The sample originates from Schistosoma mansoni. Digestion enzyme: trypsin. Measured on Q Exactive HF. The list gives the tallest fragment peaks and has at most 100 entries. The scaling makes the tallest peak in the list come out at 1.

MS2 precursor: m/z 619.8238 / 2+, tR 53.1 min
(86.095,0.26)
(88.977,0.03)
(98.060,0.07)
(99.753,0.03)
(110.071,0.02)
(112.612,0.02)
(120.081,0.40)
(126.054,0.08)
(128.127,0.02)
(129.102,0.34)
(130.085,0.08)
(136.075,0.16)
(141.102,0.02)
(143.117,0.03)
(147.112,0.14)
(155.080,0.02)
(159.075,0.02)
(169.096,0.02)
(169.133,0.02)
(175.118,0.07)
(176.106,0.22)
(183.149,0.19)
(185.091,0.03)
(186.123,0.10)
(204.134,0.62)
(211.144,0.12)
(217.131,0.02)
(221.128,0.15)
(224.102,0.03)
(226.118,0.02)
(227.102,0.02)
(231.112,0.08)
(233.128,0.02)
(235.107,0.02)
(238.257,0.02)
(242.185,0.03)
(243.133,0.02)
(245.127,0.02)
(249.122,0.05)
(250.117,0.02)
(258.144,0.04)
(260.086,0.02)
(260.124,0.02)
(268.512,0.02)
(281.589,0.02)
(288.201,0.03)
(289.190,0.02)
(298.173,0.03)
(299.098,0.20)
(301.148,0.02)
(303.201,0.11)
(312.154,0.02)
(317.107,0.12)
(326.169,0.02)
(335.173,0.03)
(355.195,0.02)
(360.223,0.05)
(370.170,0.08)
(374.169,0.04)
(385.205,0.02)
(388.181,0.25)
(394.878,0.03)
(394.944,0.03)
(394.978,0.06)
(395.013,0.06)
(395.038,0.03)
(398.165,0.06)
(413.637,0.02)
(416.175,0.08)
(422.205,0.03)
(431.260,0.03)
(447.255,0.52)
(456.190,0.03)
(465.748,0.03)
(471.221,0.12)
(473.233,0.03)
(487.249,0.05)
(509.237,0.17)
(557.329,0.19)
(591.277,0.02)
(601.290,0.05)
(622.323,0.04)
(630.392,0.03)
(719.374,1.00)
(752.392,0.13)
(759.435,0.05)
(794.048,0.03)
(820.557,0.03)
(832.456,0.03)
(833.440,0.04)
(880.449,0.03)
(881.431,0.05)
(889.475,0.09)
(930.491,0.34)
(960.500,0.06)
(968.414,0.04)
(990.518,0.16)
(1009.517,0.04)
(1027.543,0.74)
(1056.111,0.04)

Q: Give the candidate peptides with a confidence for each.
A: FTTGLPLSSMGK
Confidence: very high, 99%

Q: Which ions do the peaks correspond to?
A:
- immonium L/I, 86.095
- immonium F, 120.081
- y1-H2O, 129.102
- y1-NH3, 130.085
- y1, 147.112
- y2-H2O, 186.123
- y2, 204.134
- a2, 221.128
- b2-H2O, 231.112
- b2, 249.122
- internal TTG, 260.124
- internal PLS, 298.173
- y3, 335.173
- internal PLSS, 385.205
- y4, 422.205
- y10-NH3++, 487.249
- y5, 509.237
- y6, 622.323
- y7, 719.374
- y8, 832.456
- y9, 889.475
- y10, 990.518
Another precursor seems to contribute: LPPPFEPAIEK [z=2] - b2 211.144, y5 557.329, y7 833.440, y8 930.491, y9 1027.543